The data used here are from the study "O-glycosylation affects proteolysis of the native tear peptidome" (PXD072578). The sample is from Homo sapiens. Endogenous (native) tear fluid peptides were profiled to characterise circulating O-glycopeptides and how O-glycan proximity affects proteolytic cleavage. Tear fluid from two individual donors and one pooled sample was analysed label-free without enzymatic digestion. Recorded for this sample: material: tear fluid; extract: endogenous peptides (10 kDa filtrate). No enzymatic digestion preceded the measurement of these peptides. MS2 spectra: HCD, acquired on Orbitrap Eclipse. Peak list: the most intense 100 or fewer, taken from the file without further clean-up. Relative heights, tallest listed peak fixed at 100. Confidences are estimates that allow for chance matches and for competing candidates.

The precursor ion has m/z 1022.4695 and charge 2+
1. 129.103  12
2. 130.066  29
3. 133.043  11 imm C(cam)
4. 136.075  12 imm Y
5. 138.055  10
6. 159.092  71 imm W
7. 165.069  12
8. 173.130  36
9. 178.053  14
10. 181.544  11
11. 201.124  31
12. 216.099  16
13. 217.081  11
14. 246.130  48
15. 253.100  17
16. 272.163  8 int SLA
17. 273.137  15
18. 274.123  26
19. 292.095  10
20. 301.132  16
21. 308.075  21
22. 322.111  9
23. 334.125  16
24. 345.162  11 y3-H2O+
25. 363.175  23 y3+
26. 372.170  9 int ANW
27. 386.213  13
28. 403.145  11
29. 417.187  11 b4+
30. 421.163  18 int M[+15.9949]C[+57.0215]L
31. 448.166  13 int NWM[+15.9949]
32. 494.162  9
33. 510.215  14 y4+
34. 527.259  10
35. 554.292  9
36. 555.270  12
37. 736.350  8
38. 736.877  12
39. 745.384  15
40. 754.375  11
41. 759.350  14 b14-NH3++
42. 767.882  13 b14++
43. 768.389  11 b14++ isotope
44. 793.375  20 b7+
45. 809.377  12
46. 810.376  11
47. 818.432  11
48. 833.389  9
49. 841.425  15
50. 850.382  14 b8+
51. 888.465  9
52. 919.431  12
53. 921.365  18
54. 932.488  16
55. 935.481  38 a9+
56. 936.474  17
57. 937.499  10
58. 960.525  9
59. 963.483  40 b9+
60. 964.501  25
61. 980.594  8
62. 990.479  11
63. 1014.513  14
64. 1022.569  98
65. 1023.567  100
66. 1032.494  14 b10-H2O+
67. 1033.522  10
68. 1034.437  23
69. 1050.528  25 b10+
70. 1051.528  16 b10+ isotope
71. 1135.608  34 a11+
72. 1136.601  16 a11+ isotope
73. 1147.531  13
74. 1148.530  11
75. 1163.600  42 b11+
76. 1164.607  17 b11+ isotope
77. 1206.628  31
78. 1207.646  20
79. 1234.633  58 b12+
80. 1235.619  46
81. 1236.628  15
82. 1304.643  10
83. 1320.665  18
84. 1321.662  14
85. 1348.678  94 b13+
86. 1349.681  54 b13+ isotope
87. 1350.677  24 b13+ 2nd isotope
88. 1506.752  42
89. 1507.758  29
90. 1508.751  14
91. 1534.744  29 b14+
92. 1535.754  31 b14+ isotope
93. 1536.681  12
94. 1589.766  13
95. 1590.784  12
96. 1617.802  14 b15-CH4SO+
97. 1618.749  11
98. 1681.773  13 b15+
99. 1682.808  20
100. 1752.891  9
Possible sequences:
1) LGMDGYRGISLANWM[+15.9949]C[+57.0215]LA	99%
Mods: oxidation on M15 and carbamidomethylation on C16
Explained intensity: 40%
Species: Homo sapiens
Measured neutral mass: 2042.924 Da
Order not shown by the fragments: L1-D4, G5-R7, C16-A18